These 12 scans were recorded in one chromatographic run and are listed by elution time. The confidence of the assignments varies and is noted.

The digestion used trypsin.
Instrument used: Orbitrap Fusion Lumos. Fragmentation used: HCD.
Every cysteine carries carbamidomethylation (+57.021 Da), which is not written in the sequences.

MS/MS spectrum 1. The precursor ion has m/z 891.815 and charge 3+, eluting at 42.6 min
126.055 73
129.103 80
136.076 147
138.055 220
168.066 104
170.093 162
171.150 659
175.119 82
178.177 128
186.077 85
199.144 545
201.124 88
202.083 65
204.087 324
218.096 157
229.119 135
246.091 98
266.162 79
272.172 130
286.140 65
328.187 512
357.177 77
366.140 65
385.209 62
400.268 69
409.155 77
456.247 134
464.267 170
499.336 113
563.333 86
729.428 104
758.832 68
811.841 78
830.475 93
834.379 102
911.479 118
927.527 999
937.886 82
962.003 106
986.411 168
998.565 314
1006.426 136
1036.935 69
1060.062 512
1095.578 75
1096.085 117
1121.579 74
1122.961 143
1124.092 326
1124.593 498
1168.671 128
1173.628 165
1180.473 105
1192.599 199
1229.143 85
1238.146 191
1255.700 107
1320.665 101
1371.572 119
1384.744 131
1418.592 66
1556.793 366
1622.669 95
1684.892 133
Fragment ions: 175.119 -> y1 +R | 272.172 -> y2 +P | 400.268 -> y3 +K | 499.336 -> y4 +V | 729.428 -> y6 +TE | 830.475 -> y7 +T | 927.527 -> y8 +P | 464.267 -> y8²⁺ | 998.565 -> y9 +A | 1168.671 -> y11 +GL | 1255.700 -> y12 +S | 1384.744 -> y13 +E | 1556.793 -> y15 +GD | 1684.892 -> y16 +K | 911.479 -> y17²⁺ +H | 962.003 -> y18²⁺ +T | 1060.062 -> y20²⁺ +PV | 1095.578 -> y21²⁺ +A | 1124.092 -> y22²⁺ +G | 1173.628 -> y23²⁺ +V | 1238.146 -> y24²⁺ +E | 199.144 -> b2 +VV | 328.187 -> b3 +E | 1229.143 -> y24-H2O²⁺ | 171.150 -> a2 | 201.124 -> internal VT | 229.119 -> internal VE | 266.162 -> internal HK | 286.140 -> internal EVG | 357.177 -> internal EVGA | 385.209 -> internal VEVG | 563.333 -> internal PVTHK | 1096.085 -> y21²⁺ iso1 | 1124.593 -> y22²⁺ iso1
Interpretation: VVEVGAPVTHKGDESGLAPTTEVKPR, high

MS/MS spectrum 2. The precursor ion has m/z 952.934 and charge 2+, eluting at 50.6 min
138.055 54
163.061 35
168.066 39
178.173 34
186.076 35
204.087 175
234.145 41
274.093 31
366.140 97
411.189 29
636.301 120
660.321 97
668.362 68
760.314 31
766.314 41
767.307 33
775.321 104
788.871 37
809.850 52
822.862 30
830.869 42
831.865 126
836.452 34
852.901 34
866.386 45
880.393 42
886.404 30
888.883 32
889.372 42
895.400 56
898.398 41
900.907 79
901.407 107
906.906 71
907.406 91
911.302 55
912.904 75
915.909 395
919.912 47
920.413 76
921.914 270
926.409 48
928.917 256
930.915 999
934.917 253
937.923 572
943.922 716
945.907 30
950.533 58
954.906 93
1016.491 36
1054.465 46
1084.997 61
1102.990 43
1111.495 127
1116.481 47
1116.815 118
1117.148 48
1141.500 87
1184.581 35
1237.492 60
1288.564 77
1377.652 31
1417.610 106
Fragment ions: nothing assigned
Interpretation: no peptide assigned

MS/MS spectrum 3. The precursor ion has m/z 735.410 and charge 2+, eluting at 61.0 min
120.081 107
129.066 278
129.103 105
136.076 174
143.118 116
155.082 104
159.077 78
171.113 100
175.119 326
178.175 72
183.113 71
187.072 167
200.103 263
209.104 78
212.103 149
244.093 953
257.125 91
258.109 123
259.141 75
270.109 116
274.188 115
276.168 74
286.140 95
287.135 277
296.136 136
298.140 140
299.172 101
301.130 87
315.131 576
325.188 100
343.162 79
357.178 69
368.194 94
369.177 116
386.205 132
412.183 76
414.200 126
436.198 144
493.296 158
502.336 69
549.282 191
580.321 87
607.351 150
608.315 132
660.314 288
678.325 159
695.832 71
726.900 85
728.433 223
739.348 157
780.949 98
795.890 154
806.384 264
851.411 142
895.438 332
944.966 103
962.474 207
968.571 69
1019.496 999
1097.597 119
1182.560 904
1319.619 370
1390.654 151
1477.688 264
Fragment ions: 175.119 -> y1 +R | 276.168 -> y2 +T | 502.336 -> y4 +LI | 728.433 -> y6 +PE | 493.296 -> y8²⁺ +TR | 607.351 -> y10²⁺ +VE | 257.125 -> b3 +AAN | 259.141 -> y2-NH3 | 1097.597 -> y9-NH3 | 726.900 -> precursor-NH3²⁺
Interpretation: AANVETRPELITR, fairly high

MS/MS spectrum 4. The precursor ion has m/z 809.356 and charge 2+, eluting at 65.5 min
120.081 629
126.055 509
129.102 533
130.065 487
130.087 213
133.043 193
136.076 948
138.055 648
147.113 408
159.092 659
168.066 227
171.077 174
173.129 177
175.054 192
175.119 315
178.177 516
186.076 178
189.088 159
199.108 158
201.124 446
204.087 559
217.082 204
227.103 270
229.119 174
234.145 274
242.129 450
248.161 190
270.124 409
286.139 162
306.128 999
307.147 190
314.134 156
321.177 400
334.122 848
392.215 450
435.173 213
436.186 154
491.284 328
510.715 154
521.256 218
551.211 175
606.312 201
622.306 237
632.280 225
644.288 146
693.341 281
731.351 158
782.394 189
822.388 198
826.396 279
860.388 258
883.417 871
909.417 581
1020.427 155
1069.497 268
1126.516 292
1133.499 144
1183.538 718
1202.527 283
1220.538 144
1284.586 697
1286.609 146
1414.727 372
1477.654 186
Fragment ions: 147.113 -> y1 +K | 234.145 -> y2 +S | 321.177 -> y3 +S | 392.215 -> y4 +A | 491.284 -> y5 +V | 606.312 -> y6 +D | 826.396 -> y8 +GY | 883.417 -> y9 +G | 1069.497 -> y10 +W | 1126.516 -> y11 +G | 1183.538 -> y12 +G | 1284.586 -> y13 +T | 334.122 -> b2 +M(+15.99)W | 435.173 -> b3 +T | 129.102 -> y1-H2O | 130.087 -> y1-NH3 | 270.124 -> b2-CH4SO | 306.128 -> a2 | 286.139 -> internal DVA | 136.076 -> imm Y | 159.092 -> imm W
Interpretation: M(+15.99)WTGGWGGYDVASSK, medium; alternatively MW(+15.99)TGGWGGYDVASSK, very low
The fragments leave the site open.

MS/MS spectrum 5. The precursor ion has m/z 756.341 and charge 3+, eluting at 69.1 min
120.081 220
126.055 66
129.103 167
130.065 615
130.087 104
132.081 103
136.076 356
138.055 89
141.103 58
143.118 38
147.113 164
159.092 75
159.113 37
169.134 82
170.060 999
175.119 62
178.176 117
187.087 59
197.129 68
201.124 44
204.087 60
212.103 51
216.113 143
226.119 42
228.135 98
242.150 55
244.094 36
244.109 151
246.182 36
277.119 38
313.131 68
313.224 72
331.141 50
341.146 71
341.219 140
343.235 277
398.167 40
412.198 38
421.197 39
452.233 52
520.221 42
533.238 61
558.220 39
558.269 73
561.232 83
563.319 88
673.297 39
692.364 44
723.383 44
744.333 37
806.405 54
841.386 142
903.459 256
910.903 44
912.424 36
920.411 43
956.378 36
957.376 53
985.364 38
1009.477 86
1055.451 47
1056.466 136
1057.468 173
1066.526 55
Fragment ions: 147.113 -> y1 +K | 246.182 -> y2 +V | 343.235 -> y3 +P | 563.319 -> y5 +GY | 692.364 -> y6 +E | 806.405 -> y7 +N | 903.459 -> y8 +P | 452.233 -> y8²⁺ | 1066.526 -> y9 +Y | 244.109 -> b2 +GW | 331.141 -> b3 +S | 129.103 -> y1-H2O | 130.087 -> y1-NH3 | 313.131 -> b3-H2O | 412.198 -> b4-H2O | 216.113 -> a2 | 341.146 -> internal PNE | 341.219 -> internal VLQ | 398.167 -> internal PNEG | 561.232 -> internal PNEGY | 136.076 -> imm Y | 159.092 -> imm W
Interpretation: GWSVLQADKYYPNEGYPVK with an iron(III) ion in place of three protons (+52.911 Da); the site is not settled, fairly high

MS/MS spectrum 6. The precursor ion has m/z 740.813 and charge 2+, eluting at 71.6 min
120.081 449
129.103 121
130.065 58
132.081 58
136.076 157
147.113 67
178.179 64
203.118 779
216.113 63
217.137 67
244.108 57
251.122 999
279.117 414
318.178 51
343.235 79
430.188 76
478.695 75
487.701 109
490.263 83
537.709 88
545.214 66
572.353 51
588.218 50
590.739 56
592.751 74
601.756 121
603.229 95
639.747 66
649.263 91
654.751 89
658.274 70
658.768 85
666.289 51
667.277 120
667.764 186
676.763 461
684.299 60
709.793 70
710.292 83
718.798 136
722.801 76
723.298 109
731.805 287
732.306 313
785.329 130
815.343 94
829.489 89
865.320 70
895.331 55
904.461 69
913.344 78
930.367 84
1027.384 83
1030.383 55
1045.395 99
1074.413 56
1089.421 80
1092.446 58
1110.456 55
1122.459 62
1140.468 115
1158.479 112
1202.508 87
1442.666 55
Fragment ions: 147.113 -> y1 +K | 318.178 -> y3 +NG | 490.263 -> y5 +TA | 487.701 -> y9²⁺ | 1089.421 -> y10 +D | 545.214 -> y10²⁺ | 1202.508 -> y11 +L | 601.756 -> y11²⁺ | 667.277 -> y12²⁺ +M | 279.117 -> b2 +FM | 129.103 -> y1-H2O | 478.695 -> y9-H2O²⁺ | 592.751 -> y11-H2O²⁺ | 658.274 -> y12-H2O²⁺ | 658.768 -> y12-NH3²⁺ | 251.122 -> a2 | 731.805 -> precursor-H2O²⁺ | 120.081 -> imm F | 732.306 -> precursor-H2O²⁺ iso1
Interpretation: FMLDDMSITANGK and a calcium ion in place of two protons (+37.947 Da), position not fixed by the fragments, fairly high

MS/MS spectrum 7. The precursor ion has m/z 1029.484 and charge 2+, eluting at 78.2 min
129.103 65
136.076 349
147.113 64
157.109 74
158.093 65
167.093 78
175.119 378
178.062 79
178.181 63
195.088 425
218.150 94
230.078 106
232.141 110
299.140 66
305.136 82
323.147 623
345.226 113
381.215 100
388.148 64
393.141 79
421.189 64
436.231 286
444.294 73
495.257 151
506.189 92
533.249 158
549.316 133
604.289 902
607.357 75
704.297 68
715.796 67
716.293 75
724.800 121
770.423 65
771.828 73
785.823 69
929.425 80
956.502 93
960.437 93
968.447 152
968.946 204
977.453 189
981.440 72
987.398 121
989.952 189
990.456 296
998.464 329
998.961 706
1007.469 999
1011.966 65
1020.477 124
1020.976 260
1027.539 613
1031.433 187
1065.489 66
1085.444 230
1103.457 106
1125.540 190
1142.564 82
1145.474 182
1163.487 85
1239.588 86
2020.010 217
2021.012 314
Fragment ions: 175.119 -> y1 +R | 232.141 -> y2 +G | 345.226 -> y3 +L | 444.294 -> y4 +V | 607.357 -> y5 +Y | 770.423 -> y6 +Y | 956.502 -> y7 +W | 1027.539 -> y8 +A | 195.088 -> b2 +GH | 323.147 -> b3 +Q | 436.231 -> b4 +I | 549.316 -> b5 +L | 1031.433 -> b9 | 157.109 -> y1-H2O | 158.093 -> y1-NH3 | 1163.487 -> y9-NH3 | 305.136 -> b3-H2O | 1085.444 -> b10-NH3 | 167.093 -> a2 | 1020.477 -> precursor-H2O²⁺ | 1020.976 -> precursor-NH3²⁺ | 421.189 -> internal AWY | 136.076 -> imm Y
Interpretation: GHQILNTNDAWYYVLGR and a calcium ion in place of two protons (+37.947 Da), position not fixed by the fragments, fairly high

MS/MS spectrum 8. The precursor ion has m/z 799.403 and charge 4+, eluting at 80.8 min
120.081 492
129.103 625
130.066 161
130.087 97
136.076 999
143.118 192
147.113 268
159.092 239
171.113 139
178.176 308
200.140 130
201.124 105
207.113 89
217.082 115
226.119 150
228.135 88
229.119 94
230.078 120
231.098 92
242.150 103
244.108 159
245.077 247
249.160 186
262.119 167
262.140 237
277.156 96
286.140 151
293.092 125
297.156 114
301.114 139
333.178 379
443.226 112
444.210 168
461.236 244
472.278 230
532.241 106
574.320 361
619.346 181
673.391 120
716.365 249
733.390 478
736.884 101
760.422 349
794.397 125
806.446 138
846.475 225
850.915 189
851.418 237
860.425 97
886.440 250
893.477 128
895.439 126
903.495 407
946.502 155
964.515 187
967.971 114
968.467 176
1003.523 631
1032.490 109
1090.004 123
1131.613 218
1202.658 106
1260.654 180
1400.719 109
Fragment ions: 147.113 -> y1 +K | 262.140 -> y2 +D | 333.178 -> y3 +A | 461.236 -> y4 +Q | 574.320 -> y5 +L | 673.391 -> y6 +V | 760.422 -> y7 +S | 946.502 -> y8 +W | 1003.523 -> y9 +G | 1202.658 -> y11 +AK | 1400.719 -> y13 +TD(-18.01) | 850.915 -> y16²⁺ +NDA | 886.440 -> y17²⁺ +A | 967.971 -> y18²⁺ +Y | 1090.004 -> y20²⁺ +DE | 472.278 -> b4 | 619.346 -> b5 +F | 733.390 -> b6 +N | 846.475 -> b7 +I | 903.495 -> b8 +G | 1131.613 -> b10 +LD | 1260.654 -> b11 +E | 1032.490 -> b19²⁺ | 129.103 -> y1-H2O | 130.087 -> y1-NH3 | 443.226 -> y4-H2O | 444.210 -> y4-NH3 | 716.365 -> b6-NH3 | 143.118 -> internal IG-CO | 171.113 -> internal IG | 200.140 -> internal AK | 201.124 -> internal LD-CO | 217.082 -> internal DE-CO | 228.135 -> internal NI | 229.119 -> internal LD | 230.078 -> internal ND | 231.098 -> internal TE | 242.150 -> internal LQ | 244.108 -> internal GW | 245.077 -> internal DE | 262.119 -> internal FN | 286.140 -> internal GLD | 297.156 -> internal D(-18.01)AK | 301.114 -> internal AND | 120.081 -> imm F | 136.076 -> imm Y | 159.092 -> imm W | 851.418 -> y16²⁺ iso1 | 968.467 -> y18²⁺ iso1
Interpretation: KTEIFNIGLDEYANDATD(-18.01)AKGWSVLQADK, low; alternatively KTEIFNIGLDEYANDAT(-18.01)DAKGWSVLQADK, very low; alternatively KTEIFNIGLDEYAND(-18.01)ATDAKGWSVLQADK, very low
The fragments leave the site open.

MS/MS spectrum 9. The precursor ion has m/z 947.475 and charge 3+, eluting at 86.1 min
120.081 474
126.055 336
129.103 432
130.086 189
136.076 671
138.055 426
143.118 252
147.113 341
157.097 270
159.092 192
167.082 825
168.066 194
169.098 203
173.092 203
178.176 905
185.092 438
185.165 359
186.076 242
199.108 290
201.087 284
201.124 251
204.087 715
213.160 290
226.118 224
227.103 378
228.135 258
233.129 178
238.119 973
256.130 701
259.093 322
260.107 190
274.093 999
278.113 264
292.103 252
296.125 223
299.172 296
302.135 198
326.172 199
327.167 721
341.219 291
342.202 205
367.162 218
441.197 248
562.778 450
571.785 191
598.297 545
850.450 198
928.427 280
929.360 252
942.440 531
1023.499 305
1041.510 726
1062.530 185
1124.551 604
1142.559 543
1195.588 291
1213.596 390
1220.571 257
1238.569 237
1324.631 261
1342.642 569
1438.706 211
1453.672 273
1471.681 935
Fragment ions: 147.113 -> y1 +K | 850.450 -> y7 | 1238.569 -> y10 +W(+15.99)AD | 1438.706 -> y12 +SI | 1062.530 -> y19²⁺ | 129.103 -> y1-H2O | 130.086 -> y1-NH3 | 1220.571 -> y10-H2O | 233.129 -> a2 | 136.076 -> imm Y | 159.092 -> imm W
Interpretation: YPEVDLPTVGSMLSIW(+15.99)ADRPSAEYK, very low

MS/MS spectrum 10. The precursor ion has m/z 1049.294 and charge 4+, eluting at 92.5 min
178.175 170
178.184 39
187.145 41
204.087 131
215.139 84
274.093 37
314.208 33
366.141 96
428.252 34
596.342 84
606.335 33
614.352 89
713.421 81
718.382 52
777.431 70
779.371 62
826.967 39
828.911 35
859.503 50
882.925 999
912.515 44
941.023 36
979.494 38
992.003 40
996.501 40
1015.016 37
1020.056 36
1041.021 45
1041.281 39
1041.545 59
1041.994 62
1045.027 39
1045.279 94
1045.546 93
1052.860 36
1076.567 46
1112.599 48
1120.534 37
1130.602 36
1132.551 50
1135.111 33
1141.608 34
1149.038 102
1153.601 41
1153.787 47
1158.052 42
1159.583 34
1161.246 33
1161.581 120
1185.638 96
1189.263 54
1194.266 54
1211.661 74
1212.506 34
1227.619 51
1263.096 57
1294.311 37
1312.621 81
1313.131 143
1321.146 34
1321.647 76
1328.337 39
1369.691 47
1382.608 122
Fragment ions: 1321.146 -> y25²⁺ | 1161.246 -> y33³⁺ | 1194.266 -> y34³⁺ +V | 1294.311 -> y37³⁺ +NSV | 215.139 -> b2 +TL | 314.208 -> b3 +V | 428.252 -> b4 +N | 614.352 -> b6 +SV | 713.421 -> b7 +V | 912.515 -> b9 +AQ | 1112.599 -> b11 +EA | 1211.661 -> b12 +V | 1120.534 -> y21-NH3²⁺ | 1149.038 -> y22-NH3²⁺ | 1263.096 -> y24-NH3²⁺ | 1312.621 -> y25-NH3²⁺ | 596.342 -> b6-H2O | 187.145 -> a2 | 1045.027 -> precursor-NH3⁴⁺ | 1045.279 -> precursor-NH3⁴⁺ iso1 | 1161.581 -> y33³⁺ iso1 | 1313.131 -> y25-NH3²⁺ iso1 | 1321.647 -> y25²⁺ iso1
Interpretation: TLVNSVVAQEAVTQIVEVGTM(+15.99)VTH(+15.99)VGDENGQAAIAEEKPK, very low; alternatively TLVNSVVAQEAVTQIVEVGTM(+15.99)VTHVGDENGQAAIAEEKP(+15.99)K, very low
The fragments leave the site open.

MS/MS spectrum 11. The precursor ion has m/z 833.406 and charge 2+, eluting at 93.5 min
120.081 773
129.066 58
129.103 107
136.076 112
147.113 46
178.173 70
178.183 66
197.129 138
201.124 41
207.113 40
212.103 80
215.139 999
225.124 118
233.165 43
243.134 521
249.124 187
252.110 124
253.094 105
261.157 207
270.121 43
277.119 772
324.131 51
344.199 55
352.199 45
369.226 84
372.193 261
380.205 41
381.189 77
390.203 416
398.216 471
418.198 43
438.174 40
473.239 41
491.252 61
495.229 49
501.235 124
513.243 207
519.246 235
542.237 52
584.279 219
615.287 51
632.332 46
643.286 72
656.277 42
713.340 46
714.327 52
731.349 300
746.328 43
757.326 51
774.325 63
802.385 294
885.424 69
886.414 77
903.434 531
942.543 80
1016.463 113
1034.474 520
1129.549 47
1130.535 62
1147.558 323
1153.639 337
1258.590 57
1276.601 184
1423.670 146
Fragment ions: 147.113 -> y1 +K | 261.157 -> y2 +N | 398.216 -> y3 +H | 513.243 -> y4 +D | 584.279 -> y5 +A | 731.349 -> y6 +F | 802.385 -> y7 +A | 903.434 -> y8 +T | 1034.474 -> y9 +M | 1147.558 -> y10 +L | 1276.601 -> y11 +E | 1423.670 -> y12 +F | 243.134 -> b2 +EI | 390.203 -> b3 +F | 519.246 -> b4 +E | 632.332 -> b5 +L | 129.103 -> y1-H2O | 380.205 -> y3-H2O | 381.189 -> y3-NH3 | 495.229 -> y4-H2O | 713.340 -> y6-H2O | 714.327 -> y6-NH3 | 885.424 -> y8-H2O | 886.414 -> y8-NH3 | 1016.463 -> y9-H2O | 1129.549 -> y10-H2O | 1130.535 -> y10-NH3 | 1258.590 -> y11-H2O | 225.124 -> b2-H2O | 372.193 -> b3-H2O | 501.235 -> b4-H2O | 215.139 -> a2 | 491.252 -> a4 | 249.124 -> internal FE-CO | 252.110 -> internal HN | 253.094 -> internal DH | 277.119 -> internal FE | 324.131 -> internal ADH | 438.174 -> internal ADHN | 120.081 -> imm F
Interpretation: EIFELMTAFADHNK, high

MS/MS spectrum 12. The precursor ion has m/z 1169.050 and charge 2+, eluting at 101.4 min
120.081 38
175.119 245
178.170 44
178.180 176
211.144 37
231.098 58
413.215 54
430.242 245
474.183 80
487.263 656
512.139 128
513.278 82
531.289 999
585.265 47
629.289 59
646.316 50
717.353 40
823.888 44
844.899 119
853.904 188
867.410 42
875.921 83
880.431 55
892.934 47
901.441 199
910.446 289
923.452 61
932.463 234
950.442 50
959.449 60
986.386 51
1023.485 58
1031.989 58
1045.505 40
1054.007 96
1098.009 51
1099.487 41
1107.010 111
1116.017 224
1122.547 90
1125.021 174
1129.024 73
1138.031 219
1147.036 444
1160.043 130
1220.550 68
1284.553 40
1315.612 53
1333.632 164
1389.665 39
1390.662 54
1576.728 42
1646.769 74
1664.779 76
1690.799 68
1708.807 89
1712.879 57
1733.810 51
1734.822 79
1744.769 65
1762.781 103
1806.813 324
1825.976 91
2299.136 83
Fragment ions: 175.119 -> y1 +R | 430.242 -> y4 +PSA | 531.289 -> y5 +T | 646.316 -> y6 +D | 717.353 -> y7 +A | 1045.505 -> y10 +AAW | 1389.665 -> y14 | 1712.879 -> y17 +PII | 1825.976 -> y18 +I | 1054.007 -> y21²⁺ +GAD(+37.95) | 231.098 -> b2 +TE | 1806.813 -> b18 | 413.215 -> y4-NH3 | 513.278 -> y5-H2O | 629.289 -> y6-NH3 | 1315.612 -> y13-NH3 | 1160.043 -> precursor-H2O²⁺ | 1390.662 -> y14 iso1
Interpretation: TEGADIPIIGGMVAAWADTPSAR with a calcium ion in place of two protons (+37.947 Da) (unlocalised), low